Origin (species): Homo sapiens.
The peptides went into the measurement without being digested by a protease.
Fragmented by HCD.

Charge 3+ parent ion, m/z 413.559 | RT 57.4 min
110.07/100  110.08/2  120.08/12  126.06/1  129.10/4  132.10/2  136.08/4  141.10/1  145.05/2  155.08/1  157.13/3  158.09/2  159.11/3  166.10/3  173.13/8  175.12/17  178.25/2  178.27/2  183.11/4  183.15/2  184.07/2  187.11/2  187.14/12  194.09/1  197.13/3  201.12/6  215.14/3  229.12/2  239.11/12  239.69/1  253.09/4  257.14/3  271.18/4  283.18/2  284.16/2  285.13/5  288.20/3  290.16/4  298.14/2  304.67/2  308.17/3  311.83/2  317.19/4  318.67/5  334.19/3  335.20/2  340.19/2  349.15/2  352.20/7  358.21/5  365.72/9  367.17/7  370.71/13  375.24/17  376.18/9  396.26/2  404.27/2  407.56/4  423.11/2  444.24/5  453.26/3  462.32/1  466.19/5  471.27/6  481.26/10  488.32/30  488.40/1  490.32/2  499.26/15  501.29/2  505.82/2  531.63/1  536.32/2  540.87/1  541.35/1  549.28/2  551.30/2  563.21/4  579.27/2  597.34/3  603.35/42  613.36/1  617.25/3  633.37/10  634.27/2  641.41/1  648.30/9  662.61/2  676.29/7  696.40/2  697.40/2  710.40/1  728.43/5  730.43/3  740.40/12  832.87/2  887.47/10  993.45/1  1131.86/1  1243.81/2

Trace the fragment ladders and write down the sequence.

The precursor sits at m/z 413.559 with charge 3+, so the neutral mass is 1237.655 Da.

y ions, from the C-terminus, starting at water plus a proton (19.018):
y1 175.12: +156.10 = R
y2 288.20: +113.08 = L/I
y3 375.24: +87.04 = S
y4 488.32: +113.08 = L/I
y5 603.35: +115.03 = D
y6 740.40: +137.05 = H
y7 887.47: +147.07 = F
Last y ion to whole peptide (MH+): 351.19 = a gap that this step does not resolve

From a start of one proton (1.007), the b ions read from the N-terminal end:
b2 239.11: +238.10 = a gap that may be H + T (this step gives no order)
b3 352.20: +113.09 = L/I
b4 499.26: +147.06 = F

Together the steps give <gap 238.10>LFHDLSLR, with each open stretch written as its mass. L stands for leucine or isoleucine, which have the same mass.

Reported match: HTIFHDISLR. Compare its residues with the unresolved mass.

238.10 Da is HT, whose residues add up to 238.107.
Peptide mass: 1237.657 Da (calculated).

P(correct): 0.99
Marked peaks:
y1: 175.12
y2: 288.20
y3: 375.24
y4: 488.32
y5: 603.35
y6: 740.40
y6 2+: 370.71
y7: 887.47
y7 2+: 444.24
y9 2+: 551.30
b2: 239.11
b3: 352.20
b4: 499.26
b5 2+: 318.67
b6 2+: 376.18
y1-NH3: 158.09
y2-NH3: 271.18
y3-NH3: 358.21
b3-H2O: 334.19
b4-H2O: 481.26
b6-H2O 2+: 367.17
a4: 471.27
p-H2O 3+: 407.56
internal IS-CO: 173.13
internal IS-H2O: 183.11
internal TI-CO: 187.14
internal TI-H2O: 197.13
internal IS: 201.12
internal TI: 215.14
internal DI: 229.12
internal HD: 253.09
internal FH-CO: 257.14
internal FH: 285.13
imm H: 110.07
imm F: 120.08